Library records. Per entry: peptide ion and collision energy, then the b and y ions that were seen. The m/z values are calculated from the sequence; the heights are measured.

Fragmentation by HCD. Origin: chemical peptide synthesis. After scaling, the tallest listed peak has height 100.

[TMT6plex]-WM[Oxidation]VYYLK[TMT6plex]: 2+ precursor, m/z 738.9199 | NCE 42
[
mz 376.276 y 100 ion y1
mz 416.250 y 62 ion b1
mz 489.360 y 60 ion y2
mz 652.423 y 44 ion y3
mz 563.285 y 37 ion b2
mz 815.486 y 31 ion y4
mz 662.353 y 21 ion b3
mz 825.417 y 13 ion b4
mz 914.555 y 12 ion y5
mz 988.480 y 4 ion b5
]

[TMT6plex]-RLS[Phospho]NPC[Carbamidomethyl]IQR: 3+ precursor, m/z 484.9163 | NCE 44
[
mz 175.119 y 100 ion y1
mz 193.639 y 77 ion b1(2+)
mz 673.345 y 65 ion y5
mz 576.292 y 56 ion y4
mz 416.262 y 49 ion y3
mz 303.178 y 26 ion y2
mz 337.176 y 26 ion y5(2+)
mz 386.271 y 13 ion b1
mz 787.388 y 9 ion y6
mz 250.181 y 7 ion b2(2+)
mz 499.355 y 5 ion b2
mz 439.228 y 4 ion b5(2+)
mz 390.702 y 3 ion b4(2+)
mz 519.244 y 2 ion b6(2+)
]

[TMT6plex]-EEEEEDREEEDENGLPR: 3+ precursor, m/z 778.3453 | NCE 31
[
mz 824.837 y 100 ion b11(2+)
mz 729.826 y 49 ion y12(2+)
mz 672.313 y 43 ion y11(2+)
mz 442.277 y 40 ion y4
mz 685.363 y 37 ion y6
mz 1031.432 y 36 ion b15(2+)
mz 875.383 y 35 ion b5
mz 990.410 y 31 ion b6
mz 889.358 y 26 ion b12(2+)
mz 974.890 y 25 ion b14(2+)
mz 272.172 y 20 ion y2
mz 556.320 y 17 ion y5
mz 702.802 y 17 ion b9(2+)
mz 794.348 y 17 ion y13(2+)
mz 175.119 y 16 ion y1
mz 767.323 y 11 ion b10(2+)
mz 800.390 y 11 ion y7
mz 488.255 y 10 ion b2
mz 573.759 y 10 ion b7(2+)
mz 617.298 y 10 ion b3
mz 858.869 y 10 ion y14(2+)
mz 923.390 y 10 ion y15(2+)
mz 929.432 y 10 ion y8
mz 359.213 y 9 ion b1
mz 638.281 y 9 ion b8(2+)
mz 1058.475 y 8 ion y9
mz 987.912 y 7 ion y16(2+)
mz 1079.958 y 6 ion b16(2+)
mz 1187.517 y 6 ion y10
mz 385.256 y 5 ion y3
]

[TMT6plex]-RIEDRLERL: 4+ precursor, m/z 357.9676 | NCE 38
[
mz 372.216 y 100 ion b4(2+)
mz 417.246 y 93 ion y3
mz 465.754 y 66 ion y7(2+)
mz 381.222 y 58 ion b7(3+)
mz 193.639 y 37 ion b1(2+)
mz 343.719 y 34 ion y5(2+)
mz 401.233 y 33 ion y6(2+)
mz 314.703 y 32 ion b3(2+)
mz 530.330 y 29 ion y4
mz 288.203 y 26 ion y2
mz 300.514 y 22 ion b5(3+)
mz 522.296 y 22 ion y8(2+)
mz 571.330 y 10 ion b7(2+)
mz 132.102 y 8 ion y1
mz 386.271 y 7 ion b1
mz 743.425 y 6 ion b4
mz 250.181 y 3 ion b2(2+)
mz 338.208 y 2 ion b6(3+)
mz 433.256 y 2 ion b8(3+)
]

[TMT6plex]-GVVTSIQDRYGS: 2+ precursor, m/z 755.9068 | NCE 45
[
mz 386.260 y 100 ion b2
mz 287.192 y 92 ion b1
mz 482.236 y 73 ion y4
mz 673.408 y 58 ion b5
mz 485.328 y 56 ion b3
mz 586.376 y 44 ion b4
mz 786.492 y 11 ion b6
mz 597.263 y 7 ion y5
mz 1026.485 y 7 ion y9
mz 326.135 y 6 ion y3
mz 925.437 y 5 ion y8
mz 163.071 y 4 ion y2
mz 838.405 y 4 ion y7
mz 1029.578 y 4 ion b8
mz 1125.553 y 4 ion y10
mz 106.050 y 3 ion y1
mz 593.343 y 3 ion b9(2+)
mz 725.321 y 3 ion y6
mz 914.551 y 3 ion b7
mz 703.385 y 1 ion b11(2+)
mz 1224.622 y 1 ion y11
]

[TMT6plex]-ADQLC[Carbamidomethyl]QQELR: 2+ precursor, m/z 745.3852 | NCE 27
[
mz 416.234 y 100 ion b2
mz 288.203 y 67 ion y2
mz 1074.536 y 62 ion y8
mz 1202.567 y 43 ion b8
mz 175.119 y 38 ion y1
mz 657.377 y 29 ion b4
mz 301.207 y 22 ion b1
mz 817.408 y 20 ion b5
mz 1189.563 y 18 ion y9
mz 544.293 y 17 ion b3
mz 833.393 y 16 ion y6
mz 945.466 y 15 ion b6
mz 1315.651 y 15 ion b9
mz 946.477 y 14 ion y7
mz 417.246 y 11 ion y3
mz 1073.525 y 11 ion b7
mz 545.304 y 7 ion y4
mz 673.363 y 7 ion y5
mz 537.772 y 2 ion y8(2+)
]